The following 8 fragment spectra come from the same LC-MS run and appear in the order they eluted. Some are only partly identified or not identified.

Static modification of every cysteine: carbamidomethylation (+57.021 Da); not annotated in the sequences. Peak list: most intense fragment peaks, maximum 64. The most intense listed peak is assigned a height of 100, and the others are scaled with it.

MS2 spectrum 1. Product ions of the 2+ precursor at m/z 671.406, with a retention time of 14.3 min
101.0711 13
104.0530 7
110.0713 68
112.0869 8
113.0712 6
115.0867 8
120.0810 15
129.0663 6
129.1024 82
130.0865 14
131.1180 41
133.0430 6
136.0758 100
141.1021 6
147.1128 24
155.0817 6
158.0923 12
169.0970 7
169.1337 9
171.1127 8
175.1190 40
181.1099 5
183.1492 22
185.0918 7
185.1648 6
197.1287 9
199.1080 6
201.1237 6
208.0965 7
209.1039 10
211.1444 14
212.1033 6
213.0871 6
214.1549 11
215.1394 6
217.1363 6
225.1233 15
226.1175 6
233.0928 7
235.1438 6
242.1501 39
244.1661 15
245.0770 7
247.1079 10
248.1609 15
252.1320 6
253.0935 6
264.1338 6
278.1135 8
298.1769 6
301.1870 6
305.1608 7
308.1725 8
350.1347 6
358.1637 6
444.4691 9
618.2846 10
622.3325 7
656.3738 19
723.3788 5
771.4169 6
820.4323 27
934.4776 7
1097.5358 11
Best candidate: KVDEIVSPIITK
Confidence in the match: possible, 60%
Marked peaks:
101.0711 13 ?
104.0530 7 ?
110.0713 68 ?
112.0869 8 ?
113.0712 6 ?
115.0867 8 ?
120.0810 15 ?
129.0663 6 ?
129.1024 82 y1-H2O
130.0865 14 y1-NH3
131.1180 41 ?
133.0430 6 ?
136.0758 100 ?
141.1021 6 ?
147.1128 24 y1
155.0817 6 ?
158.0923 12 ?
169.0970 7 ?
169.1337 9 ?
171.1127 8 ?
175.1190 40 ?
181.1099 5 ?
183.1492 22 ?
185.0918 7 ?
185.1648 6 ?
197.1287 9 ?
199.1080 6 ?
201.1237 6 ?
208.0965 7 ?
209.1039 10 ?
211.1444 14 b2-NH3
212.1033 6 ?
213.0871 6 ?
214.1549 11 ?
215.1394 6 ?
217.1363 6 ?
225.1233 15 ?
226.1175 6 ?
233.0928 7 ?
235.1438 6 ?
242.1501 39 ?
244.1661 15 ?
245.0770 7 ?
247.1079 10 ?
248.1609 15 y2
252.1320 6 ?
253.0935 6 ?
264.1338 6 ?
278.1135 8 ?
298.1769 6 ?
301.1870 6 ?
305.1608 7 ?
308.1725 8 ?
350.1347 6 ?
358.1637 6 ?
444.4691 9 ?
618.2846 10 ?
622.3325 7 ?
656.3738 19 ?
723.3788 5 ?
771.4169 6 b7
820.4323 27 ?
934.4776 7 ?
1097.5358 11 ?
Further peaks fit a co-eluting peptide: IQYNPTATQFR/2 at m/z 669.85, with y1 175.1190, b2 242.1501, y5 622.3325, y6 723.3788, y7 820.4323, y8 934.4776, y9 1097.5358

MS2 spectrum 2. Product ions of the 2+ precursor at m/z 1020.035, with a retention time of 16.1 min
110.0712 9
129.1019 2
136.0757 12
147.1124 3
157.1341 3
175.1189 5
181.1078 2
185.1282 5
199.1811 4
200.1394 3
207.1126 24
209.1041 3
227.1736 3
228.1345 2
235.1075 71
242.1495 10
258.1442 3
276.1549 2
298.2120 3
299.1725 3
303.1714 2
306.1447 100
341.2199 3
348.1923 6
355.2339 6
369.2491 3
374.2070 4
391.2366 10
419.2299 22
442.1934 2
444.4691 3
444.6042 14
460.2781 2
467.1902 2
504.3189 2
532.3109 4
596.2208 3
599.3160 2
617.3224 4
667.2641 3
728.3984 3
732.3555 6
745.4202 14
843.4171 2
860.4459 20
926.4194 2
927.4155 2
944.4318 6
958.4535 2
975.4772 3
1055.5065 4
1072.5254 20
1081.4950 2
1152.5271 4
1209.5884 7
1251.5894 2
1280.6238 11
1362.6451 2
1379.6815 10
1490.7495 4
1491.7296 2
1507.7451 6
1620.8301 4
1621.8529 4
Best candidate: AYALIQVAHPDDREALEK
Confidence in the match: confident, 99%
Cleavages seen: 14 of 17
Marked peaks:
110.0712 9 H immonium
129.1019 2 y1-H2O
136.0757 12 Y immonium
147.1124 3 y1
157.1341 3 int(AL-CO)
175.1189 5 ?
181.1078 2 int(AH-CO)
185.1282 5 int(AL)
199.1811 4 int(LI-CO)
200.1394 3 int(QV-CO)
207.1126 24 a2
209.1041 3 int(AH)
227.1736 3 int(LI)
228.1345 2 int(QV)
235.1075 71 b2
242.1495 10 int(IQ)
258.1442 3 y2-H2O
276.1549 2 y2
298.2120 3 int(ALI)
299.1725 3 int(QVA)
303.1714 2 ?
306.1447 100 b3
341.2199 3 int(IQV)
348.1923 6 int(YAL)
355.2339 6 int(LIQ)
369.2491 3 ?
374.2070 4 ?
391.2366 10 a4
419.2299 22 b4
442.1934 2 ?
444.4691 3 ?
444.6042 14 ?
460.2781 2 y4
467.1902 2 ?
504.3189 2 a5
532.3109 4 b5
596.2208 3 ?
599.3160 2 ?
617.3224 4 ?
667.2641 3 ?
728.3984 3 y6-NH3
732.3555 6 ?
745.4202 14 y6
843.4171 2 y7-NH3
860.4459 20 y7
926.4194 2 ?
927.4155 2 ?
944.4318 6 ?
958.4535 2 y8-NH3
975.4772 3 y8
1055.5065 4 y9-NH3
1072.5254 20 y9
1081.4950 2 ?
1152.5271 4 ?
1209.5884 7 y10
1251.5894 2 ?
1280.6238 11 y11
1362.6451 2 ?
1379.6815 10 y12
1490.7495 4 ?
1491.7296 2 ?
1507.7451 6 y13
1620.8301 4 y14
1621.8529 4 ?

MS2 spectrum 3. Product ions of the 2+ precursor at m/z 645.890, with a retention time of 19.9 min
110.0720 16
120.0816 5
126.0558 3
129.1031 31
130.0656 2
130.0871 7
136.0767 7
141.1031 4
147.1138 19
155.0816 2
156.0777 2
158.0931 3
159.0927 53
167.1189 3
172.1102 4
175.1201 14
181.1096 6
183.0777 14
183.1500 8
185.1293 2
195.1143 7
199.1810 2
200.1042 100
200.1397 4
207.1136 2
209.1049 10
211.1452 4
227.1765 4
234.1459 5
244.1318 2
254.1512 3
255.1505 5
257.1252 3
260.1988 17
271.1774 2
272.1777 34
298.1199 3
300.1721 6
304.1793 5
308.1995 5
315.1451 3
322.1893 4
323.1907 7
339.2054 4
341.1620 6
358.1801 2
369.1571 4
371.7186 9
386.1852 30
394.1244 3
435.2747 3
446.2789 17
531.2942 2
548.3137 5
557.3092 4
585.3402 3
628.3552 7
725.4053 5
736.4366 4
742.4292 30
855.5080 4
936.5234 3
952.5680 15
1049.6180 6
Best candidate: [Acetyl]-AKPPIPPPYLR
Confidence in the match: probable, 90%
Alternatives: AK[Acetyl]PPIPPPYLR (unlikely, 10%)
The doubt is over which residue is modified.
Cleavages seen: 6 of 10
Marked peaks for the first candidate:
110.0720 16 ?
120.0816 5 ?
126.0558 3 ?
129.1031 31 ?
130.0656 2 ?
130.0871 7 ?
136.0767 7 Y immonium
141.1031 4 ?
147.1138 19 ?
155.0816 2 ?
156.0777 2 ?
158.0931 3 y1-NH3
159.0927 53 ?
167.1189 3 ?
172.1102 4 ?
175.1201 14 y1
181.1096 6 ?
183.0777 14 ?
183.1500 8 ?
185.1293 2 ?
195.1143 7 ?
199.1810 2 ?
200.1042 100 ?
200.1397 4 ?
207.1136 2 ?
209.1049 10 ?
211.1452 4 ?
227.1765 4 ?
234.1459 5 ?
244.1318 2 ?
254.1512 3 ?
255.1505 5 ?
257.1252 3 ?
260.1988 17 ?
271.1774 2 y2-NH3
272.1777 34 ?
298.1199 3 ?
300.1721 6 ?
304.1793 5 ?
308.1995 5 ?
315.1451 3 ?
322.1893 4 ?
323.1907 7 y5(2+)
339.2054 4 b3
341.1620 6 ?
358.1801 2 ?
369.1571 4 ?
371.7186 9 y6(2+)
386.1852 30 ?
394.1244 3 ?
435.2747 3 ?
446.2789 17 ?
531.2942 2 y4-NH3
548.3137 5 ?
557.3092 4 ?
585.3402 3 ?
628.3552 7 y5-NH3
725.4053 5 y6-NH3
736.4366 4 ?
742.4292 30 y6
855.5080 4 y7
936.5234 3 ?
952.5680 15 y8
1049.6180 6 y9

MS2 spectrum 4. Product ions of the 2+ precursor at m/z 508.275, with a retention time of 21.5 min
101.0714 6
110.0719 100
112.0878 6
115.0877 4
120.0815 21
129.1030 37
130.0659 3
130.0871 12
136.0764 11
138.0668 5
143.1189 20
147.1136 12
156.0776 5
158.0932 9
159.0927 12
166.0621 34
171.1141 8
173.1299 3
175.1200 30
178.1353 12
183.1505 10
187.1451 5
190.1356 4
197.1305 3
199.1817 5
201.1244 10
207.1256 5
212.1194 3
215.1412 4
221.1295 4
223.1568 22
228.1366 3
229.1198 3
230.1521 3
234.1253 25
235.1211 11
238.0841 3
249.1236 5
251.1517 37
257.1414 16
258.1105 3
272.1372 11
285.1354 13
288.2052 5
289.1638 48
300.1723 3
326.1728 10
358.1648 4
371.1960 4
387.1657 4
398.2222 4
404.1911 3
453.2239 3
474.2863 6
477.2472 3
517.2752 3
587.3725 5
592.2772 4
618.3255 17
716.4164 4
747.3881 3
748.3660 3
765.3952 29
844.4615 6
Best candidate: unassigned

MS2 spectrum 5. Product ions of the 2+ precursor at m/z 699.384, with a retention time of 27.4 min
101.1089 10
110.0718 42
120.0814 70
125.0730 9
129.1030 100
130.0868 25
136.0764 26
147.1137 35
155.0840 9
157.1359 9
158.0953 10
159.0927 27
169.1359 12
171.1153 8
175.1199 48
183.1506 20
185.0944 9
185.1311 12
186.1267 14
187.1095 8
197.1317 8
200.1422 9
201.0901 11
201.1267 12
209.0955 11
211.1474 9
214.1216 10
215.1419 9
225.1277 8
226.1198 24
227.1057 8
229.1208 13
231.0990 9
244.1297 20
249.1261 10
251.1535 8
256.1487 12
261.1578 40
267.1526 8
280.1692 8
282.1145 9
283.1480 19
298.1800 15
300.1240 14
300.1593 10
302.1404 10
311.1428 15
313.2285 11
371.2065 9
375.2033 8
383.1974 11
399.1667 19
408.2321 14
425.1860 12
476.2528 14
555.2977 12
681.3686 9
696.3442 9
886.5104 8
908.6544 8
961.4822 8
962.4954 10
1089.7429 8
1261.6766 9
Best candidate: IPWDPSLITNNK
Confidence in the match: probable, 90%
Cleavages seen: 7 of 11
Marked peaks:
101.1089 10 K immonium
110.0718 42 ?
120.0814 70 ?
125.0730 9 ?
129.1030 100 y1-H2O
130.0868 25 y1-NH3
136.0764 26 ?
147.1137 35 y1
155.0840 9 ?
157.1359 9 ?
158.0953 10 ?
159.0927 27 W immonium
169.1359 12 ?
171.1153 8 ?
175.1199 48 ?
183.1506 20 a2
185.0944 9 ?
185.1311 12 ?
186.1267 14 ?
187.1095 8 ?
197.1317 8 ?
200.1422 9 ?
201.0901 11 ?
201.1267 12 ?
209.0955 11 ?
211.1474 9 b2
214.1216 10 ?
215.1419 9 ?
225.1277 8 ?
226.1198 24 ?
227.1057 8 ?
229.1208 13 ?
231.0990 9 ?
244.1297 20 y2-NH3
249.1261 10 ?
251.1535 8 ?
256.1487 12 ?
261.1578 40 y2
267.1526 8 ?
280.1692 8 int(PSL-H2O)
282.1145 9 int(DPS-H2O)
283.1480 19 ?
298.1800 15 int(PSL)
300.1240 14 int(DPS)
300.1593 10 ?
302.1404 10 ?
311.1428 15 ?
313.2285 11 ?
371.2065 9 ?
375.2033 8 y3
383.1974 11 ?
399.1667 19 ?
408.2321 14 ?
425.1860 12 ?
476.2528 14 y4
555.2977 12 ?
681.3686 9 ?
696.3442 9 b6
886.5104 8 y8
908.6544 8 ?
961.4822 8 ?
962.4954 10 ?
1089.7429 8 ?
1261.6766 9 ?

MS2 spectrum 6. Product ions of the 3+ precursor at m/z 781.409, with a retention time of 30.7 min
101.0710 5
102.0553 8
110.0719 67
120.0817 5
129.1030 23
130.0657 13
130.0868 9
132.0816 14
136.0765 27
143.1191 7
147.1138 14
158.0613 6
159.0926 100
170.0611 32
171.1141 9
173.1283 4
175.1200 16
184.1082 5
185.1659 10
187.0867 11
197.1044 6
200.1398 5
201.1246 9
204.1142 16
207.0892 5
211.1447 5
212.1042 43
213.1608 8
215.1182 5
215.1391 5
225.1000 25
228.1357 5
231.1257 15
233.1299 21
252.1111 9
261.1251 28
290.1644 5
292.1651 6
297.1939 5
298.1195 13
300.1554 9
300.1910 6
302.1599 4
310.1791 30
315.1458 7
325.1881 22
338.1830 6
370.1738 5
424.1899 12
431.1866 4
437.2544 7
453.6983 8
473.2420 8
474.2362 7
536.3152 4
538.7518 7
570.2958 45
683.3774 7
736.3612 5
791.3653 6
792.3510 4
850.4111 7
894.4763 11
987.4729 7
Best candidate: WQNDKHNLGLELPNLPYYK
Confidence in the match: probable, 90%
Cleavages seen: 7 of 18
Marked peaks:
101.0710 5 Q immonium
102.0553 8 E immonium
110.0719 67 H immonium
120.0817 5 ?
129.1030 23 y1-H2O
130.0657 13 ?
130.0868 9 y1-NH3
132.0816 14 ?
136.0765 27 Y immonium
143.1191 7 int(LG-CO)
147.1138 14 y1
158.0613 6 ?
159.0926 100 W immonium
170.0611 32 ?
171.1141 9 int(LG)
173.1283 4 ?
175.1200 16 ?
184.1082 5 int(PN-CO)
185.1659 10 ?
187.0867 11 ?
197.1044 6 ?
200.1398 5 int(NL-CO)
201.1246 9 ?
204.1142 16 ?
207.0892 5 ?
211.1447 5 int(LP)
212.1042 43 int(PN)
213.1608 8 ?
215.1182 5 ?
215.1391 5 ?
225.1000 25 ?
228.1357 5 int(NL)
231.1257 15 ?
233.1299 21 int(PY-CO)
252.1111 9 int(HN)
261.1251 28 int(PY)
290.1644 5 ?
292.1651 6 y2-H2O
297.1939 5 ?
298.1195 13 b2-NH3
300.1554 9 int(GLE)
300.1910 6 ?
302.1599 4 ?
310.1791 30 y2
315.1458 7 b2
325.1881 22 int(LPN)
338.1830 6 ?
370.1738 5 ?
424.1899 12 int(PYY)
431.1866 4 ?
437.2544 7 ?
453.6983 8 b7-NH3(2+)
473.2420 8 y3
474.2362 7 ?
536.3152 4 ?
538.7518 7 b9-NH3(2+)
570.2958 45 y4
683.3774 7 y5
736.3612 5 ?
791.3653 6 b6-H2O
792.3510 4 b6-NH3
850.4111 7 ?
894.4763 11 y7
987.4729 7 ?
Further peaks fit a co-eluting peptide: HSLVVLADEVYQHNVYSPDR/3 at m/z 781.06, with y1 175.1200, b2 225.1000, b3 338.1830, b4 437.2544, y4 474.2362, y6 736.3612, y7 850.4111, y8 987.4729

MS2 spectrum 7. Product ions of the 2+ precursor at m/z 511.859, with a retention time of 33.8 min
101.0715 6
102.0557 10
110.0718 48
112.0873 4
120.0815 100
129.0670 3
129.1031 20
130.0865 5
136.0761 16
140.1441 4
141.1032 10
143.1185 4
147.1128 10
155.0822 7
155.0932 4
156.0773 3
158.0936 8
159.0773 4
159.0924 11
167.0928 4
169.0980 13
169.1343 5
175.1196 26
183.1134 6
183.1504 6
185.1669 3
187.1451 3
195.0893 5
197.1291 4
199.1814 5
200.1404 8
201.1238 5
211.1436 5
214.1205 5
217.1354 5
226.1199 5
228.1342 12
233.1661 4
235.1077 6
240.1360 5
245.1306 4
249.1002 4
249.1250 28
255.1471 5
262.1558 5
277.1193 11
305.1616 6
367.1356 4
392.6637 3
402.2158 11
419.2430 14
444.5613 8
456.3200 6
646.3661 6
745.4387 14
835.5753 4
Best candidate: unknown

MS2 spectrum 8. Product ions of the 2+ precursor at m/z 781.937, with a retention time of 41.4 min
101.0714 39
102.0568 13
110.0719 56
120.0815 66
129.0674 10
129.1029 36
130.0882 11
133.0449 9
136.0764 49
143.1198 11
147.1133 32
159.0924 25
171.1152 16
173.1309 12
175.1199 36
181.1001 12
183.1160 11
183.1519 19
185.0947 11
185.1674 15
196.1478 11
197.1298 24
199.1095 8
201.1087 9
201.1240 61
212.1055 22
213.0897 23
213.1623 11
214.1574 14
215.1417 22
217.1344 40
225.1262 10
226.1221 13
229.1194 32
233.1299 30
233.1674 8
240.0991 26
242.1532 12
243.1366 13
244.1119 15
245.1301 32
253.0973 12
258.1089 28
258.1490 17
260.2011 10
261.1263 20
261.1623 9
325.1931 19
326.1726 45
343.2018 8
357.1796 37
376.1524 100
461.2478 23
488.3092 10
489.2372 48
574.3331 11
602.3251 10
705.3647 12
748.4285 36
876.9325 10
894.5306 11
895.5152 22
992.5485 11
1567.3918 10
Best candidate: VEQLTPFPYDLLK
Confidence in the match: probable, 90%
Cleavages seen: 7 of 12
Marked peaks:
101.0714 39 Q immonium
102.0568 13 E immonium
110.0719 56 ?
120.0815 66 F immonium
129.0674 10 ?
129.1029 36 y1-H2O
130.0882 11 y1-NH3
133.0449 9 ?
136.0764 49 Y immonium
143.1198 11 ?
147.1133 32 y1
159.0924 25 ?
171.1152 16 ?
173.1309 12 ?
175.1199 36 ?
181.1001 12 ?
183.1160 11 ?
183.1519 19 ?
185.0947 11 ?
185.1674 15 ?
196.1478 11 ?
197.1298 24 ?
199.1095 8 ?
201.1087 9 ?
201.1240 61 a2
212.1055 22 ?
213.0897 23 ?
213.1623 11 ?
214.1574 14 ?
215.1417 22 ?
217.1344 40 ?
225.1262 10 ?
226.1221 13 ?
229.1194 32 b2
233.1299 30 ?
233.1674 8 ?
240.0991 26 ?
242.1532 12 ?
243.1366 13 ?
244.1119 15 ?
245.1301 32 ?
253.0973 12 ?
258.1089 28 ?
258.1490 17 ?
260.2011 10 y2
261.1263 20 ?
261.1623 9 ?
325.1931 19 ?
326.1726 45 ?
343.2018 8 int(QLT)
357.1796 37 b3
376.1524 100 int(PYD)
461.2478 23 ?
488.3092 10 y4
489.2372 48 int(PYDL)
574.3331 11 ?
602.3251 10 int(PYDLL)
705.3647 12 ?
748.4285 36 y6
876.9325 10 ?
894.5306 11 ?
895.5152 22 ?
992.5485 11 y8
1567.3918 10 ?

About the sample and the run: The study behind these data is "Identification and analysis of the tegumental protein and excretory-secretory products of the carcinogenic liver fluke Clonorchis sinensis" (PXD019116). Organisms in this study: Rattus norvegicus and Clonorchis sinensis. Proteins in urea lysis buffer were acetone precipitated, reduced, alkylated and trypsin digested, then desalted on Strata X SPE. NanoLC (EASY-nLC 1000, C18) coupled to an LTQ Orbitrap Elite, data-dependent top-20 HCD. Experimental condition: time: adult stage. The digesting enzyme was trypsin. Mass spectrometer: LTQ Orbitrap Elite.